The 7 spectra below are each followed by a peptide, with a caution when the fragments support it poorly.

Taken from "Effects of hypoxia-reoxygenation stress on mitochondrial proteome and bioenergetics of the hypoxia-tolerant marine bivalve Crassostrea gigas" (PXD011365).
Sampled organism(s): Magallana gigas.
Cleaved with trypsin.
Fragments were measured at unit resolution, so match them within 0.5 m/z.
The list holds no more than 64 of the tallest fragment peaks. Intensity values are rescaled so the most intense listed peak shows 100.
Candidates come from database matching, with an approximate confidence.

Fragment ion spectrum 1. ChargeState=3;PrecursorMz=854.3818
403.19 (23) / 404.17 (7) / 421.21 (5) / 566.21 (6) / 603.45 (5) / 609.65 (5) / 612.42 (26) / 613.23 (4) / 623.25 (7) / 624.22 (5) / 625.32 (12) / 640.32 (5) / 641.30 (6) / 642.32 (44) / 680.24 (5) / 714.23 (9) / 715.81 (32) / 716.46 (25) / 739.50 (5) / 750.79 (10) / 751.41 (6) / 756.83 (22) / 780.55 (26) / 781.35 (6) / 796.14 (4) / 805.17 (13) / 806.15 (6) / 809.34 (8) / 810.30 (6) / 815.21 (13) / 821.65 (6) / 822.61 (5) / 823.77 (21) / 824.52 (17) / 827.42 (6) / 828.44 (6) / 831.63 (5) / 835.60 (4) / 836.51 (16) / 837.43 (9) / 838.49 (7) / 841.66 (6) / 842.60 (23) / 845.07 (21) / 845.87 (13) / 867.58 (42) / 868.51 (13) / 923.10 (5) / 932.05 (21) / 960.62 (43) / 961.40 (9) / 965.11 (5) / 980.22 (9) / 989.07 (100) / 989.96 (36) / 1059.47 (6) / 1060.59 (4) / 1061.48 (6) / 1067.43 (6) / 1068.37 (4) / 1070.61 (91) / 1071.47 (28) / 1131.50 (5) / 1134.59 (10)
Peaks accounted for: none made
Possible sequences: no reliable match

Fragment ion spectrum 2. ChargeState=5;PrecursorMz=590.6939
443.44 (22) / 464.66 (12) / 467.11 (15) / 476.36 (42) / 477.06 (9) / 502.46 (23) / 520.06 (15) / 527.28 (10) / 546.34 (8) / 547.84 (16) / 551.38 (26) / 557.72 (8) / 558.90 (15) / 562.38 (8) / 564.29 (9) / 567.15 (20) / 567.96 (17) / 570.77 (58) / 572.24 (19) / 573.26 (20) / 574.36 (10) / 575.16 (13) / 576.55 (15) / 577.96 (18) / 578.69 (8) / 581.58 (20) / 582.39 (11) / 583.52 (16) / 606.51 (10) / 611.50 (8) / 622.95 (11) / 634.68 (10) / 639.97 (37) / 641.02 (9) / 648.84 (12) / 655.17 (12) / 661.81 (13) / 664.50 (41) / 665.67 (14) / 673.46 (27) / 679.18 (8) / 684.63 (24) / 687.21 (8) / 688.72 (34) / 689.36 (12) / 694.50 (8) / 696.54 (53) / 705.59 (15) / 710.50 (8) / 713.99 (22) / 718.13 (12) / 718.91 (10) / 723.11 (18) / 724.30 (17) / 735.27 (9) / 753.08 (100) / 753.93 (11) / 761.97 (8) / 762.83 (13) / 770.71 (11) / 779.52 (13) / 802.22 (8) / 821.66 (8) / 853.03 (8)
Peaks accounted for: 696.54 is b12²⁺, 753.08 is b13²⁺, 821.66 is b14²⁺ or b6
Possible sequences:
1. LQYFRLASRAANLHTDDTGGGIDSENK (0.40)

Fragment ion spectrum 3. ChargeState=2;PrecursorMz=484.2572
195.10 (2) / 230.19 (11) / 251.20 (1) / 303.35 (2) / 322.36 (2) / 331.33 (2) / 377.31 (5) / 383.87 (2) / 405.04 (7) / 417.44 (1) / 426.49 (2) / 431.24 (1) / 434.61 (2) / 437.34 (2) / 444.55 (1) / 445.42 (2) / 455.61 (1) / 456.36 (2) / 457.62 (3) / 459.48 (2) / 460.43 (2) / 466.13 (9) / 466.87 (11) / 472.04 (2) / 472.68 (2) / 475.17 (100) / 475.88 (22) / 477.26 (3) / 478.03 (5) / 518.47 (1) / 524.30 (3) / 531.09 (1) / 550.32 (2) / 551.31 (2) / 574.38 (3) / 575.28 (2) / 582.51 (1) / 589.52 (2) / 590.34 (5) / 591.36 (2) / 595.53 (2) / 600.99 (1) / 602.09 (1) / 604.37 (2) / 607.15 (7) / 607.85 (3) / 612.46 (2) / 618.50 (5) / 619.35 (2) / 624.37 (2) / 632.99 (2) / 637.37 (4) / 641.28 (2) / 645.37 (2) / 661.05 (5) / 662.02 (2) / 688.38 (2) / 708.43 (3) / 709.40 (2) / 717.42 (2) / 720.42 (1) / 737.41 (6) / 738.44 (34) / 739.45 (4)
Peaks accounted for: 377.31 is y3, 524.30 is y4, 637.37 is y5, 738.44 is y6, 230.19 is b2, 574.38 is b5-NH3, 475.17 is parent-H2O²⁺, 739.45 is y6 M+1
Possible sequences:
1. TQTLFTEK (0.40)

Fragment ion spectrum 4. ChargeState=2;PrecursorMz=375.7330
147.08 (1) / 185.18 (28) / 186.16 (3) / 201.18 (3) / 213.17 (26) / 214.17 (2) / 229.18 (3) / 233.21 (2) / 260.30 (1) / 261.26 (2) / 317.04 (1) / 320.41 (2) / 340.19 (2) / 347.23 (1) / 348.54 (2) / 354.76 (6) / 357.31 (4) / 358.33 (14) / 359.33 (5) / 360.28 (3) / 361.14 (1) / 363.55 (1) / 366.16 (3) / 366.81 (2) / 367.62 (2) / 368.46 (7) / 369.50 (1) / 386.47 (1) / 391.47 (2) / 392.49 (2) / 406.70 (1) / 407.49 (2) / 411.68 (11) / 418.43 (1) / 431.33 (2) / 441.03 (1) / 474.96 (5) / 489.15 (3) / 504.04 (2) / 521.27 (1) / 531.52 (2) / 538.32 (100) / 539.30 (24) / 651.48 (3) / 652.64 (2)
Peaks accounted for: none made
Possible sequences: no reliable match

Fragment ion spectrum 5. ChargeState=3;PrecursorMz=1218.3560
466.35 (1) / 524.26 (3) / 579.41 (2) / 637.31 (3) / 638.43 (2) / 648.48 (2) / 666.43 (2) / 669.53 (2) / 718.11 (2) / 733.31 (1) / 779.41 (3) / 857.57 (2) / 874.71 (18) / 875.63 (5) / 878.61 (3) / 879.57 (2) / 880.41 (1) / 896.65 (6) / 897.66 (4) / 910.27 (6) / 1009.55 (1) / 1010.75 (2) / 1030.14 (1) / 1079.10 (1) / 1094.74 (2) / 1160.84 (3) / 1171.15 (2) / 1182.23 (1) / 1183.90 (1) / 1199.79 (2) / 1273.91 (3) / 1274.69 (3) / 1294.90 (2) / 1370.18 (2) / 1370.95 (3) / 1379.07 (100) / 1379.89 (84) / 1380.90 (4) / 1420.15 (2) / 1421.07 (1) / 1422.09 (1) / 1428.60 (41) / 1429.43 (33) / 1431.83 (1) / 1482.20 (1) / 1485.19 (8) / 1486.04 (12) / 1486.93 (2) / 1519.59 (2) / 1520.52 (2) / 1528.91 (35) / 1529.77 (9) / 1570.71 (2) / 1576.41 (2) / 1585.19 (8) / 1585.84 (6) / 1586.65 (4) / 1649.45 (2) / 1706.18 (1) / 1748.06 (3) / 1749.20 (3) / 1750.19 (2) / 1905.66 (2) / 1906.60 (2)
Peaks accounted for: none made
Possible sequences: unknown

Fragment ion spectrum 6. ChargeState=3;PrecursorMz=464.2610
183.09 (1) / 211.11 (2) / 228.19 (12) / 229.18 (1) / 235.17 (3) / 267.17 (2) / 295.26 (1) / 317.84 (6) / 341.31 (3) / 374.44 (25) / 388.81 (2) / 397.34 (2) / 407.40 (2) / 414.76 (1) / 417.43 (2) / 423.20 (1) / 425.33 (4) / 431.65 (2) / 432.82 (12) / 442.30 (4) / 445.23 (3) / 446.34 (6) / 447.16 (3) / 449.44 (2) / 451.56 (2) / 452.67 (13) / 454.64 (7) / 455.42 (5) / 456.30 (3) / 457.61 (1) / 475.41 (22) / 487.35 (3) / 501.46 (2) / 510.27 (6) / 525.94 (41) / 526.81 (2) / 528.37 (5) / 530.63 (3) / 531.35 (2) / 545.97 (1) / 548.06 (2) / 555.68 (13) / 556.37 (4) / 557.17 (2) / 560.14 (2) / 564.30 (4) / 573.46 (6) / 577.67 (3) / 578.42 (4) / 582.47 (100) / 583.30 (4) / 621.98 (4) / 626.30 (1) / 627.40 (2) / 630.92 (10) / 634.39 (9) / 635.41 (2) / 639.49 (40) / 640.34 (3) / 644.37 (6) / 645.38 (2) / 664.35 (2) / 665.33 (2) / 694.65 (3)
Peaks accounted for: 634.39 is y5, 374.44 is y6²⁺, 475.41 is y8²⁺, 525.94 is y9²⁺, 582.47 is y10²⁺, 639.49 is y11²⁺, 228.19 is b2, 341.31 is b3, 442.30 is b4, 644.37 is b6, 635.41 is y5 M+1, 645.38 is b6 M+1
Possible sequences:
1. INLTSDIPFSKR (0.90)
Chemical formula: C62H103N17O19
Calculated mass: 1389.7616 Da

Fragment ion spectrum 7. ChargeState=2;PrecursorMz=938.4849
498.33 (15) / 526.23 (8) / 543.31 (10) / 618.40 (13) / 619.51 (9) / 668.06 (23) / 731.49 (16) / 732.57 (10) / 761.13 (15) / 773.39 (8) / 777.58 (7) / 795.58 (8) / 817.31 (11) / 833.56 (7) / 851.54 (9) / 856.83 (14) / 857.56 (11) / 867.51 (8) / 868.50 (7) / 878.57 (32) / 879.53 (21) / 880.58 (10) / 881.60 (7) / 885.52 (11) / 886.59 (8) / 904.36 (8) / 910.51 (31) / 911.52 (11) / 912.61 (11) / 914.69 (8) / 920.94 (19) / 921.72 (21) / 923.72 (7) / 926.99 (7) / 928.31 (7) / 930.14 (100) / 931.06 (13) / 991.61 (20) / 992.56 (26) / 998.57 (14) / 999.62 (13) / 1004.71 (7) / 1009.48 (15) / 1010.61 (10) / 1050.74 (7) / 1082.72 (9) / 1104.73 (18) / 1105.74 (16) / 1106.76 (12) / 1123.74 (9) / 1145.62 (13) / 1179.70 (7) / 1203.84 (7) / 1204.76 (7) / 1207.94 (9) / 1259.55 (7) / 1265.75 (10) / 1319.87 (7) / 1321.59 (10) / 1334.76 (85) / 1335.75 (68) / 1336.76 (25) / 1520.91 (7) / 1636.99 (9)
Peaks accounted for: 878.57 is y7, 991.61 is y8, 1321.59 is y11, 498.33 is b4, 885.52 is b8, 998.57 is b9, 867.51 is b8-H2O, 879.53 is y7 M+1
Possible sequences:
1. VRQNGNTDIC(cam)VVNMKK (0.80)